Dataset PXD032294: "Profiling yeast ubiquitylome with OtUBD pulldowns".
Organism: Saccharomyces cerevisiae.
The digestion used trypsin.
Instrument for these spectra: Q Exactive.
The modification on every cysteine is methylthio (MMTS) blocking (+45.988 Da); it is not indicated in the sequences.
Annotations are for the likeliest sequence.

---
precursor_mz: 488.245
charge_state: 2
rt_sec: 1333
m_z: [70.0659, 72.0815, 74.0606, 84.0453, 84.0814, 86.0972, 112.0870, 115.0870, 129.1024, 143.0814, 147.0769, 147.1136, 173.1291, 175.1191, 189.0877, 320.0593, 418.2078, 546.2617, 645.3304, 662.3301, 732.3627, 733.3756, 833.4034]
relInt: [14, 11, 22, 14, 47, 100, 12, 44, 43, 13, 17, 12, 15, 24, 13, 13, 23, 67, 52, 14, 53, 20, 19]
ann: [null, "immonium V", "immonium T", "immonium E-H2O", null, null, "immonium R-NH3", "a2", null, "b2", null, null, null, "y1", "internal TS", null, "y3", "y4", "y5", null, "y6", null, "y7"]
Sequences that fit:
1. AATSVQNER (99%)
Theoretical neutral mass: 974.4781 Da
Bond coverage: 6 of 8
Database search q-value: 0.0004
Source protein: DNA repair and recombination protein RAD52 (RAD52, P06778)
Precursor neutral mass: 974.475 Da
Stretches of unproven order: N7-E8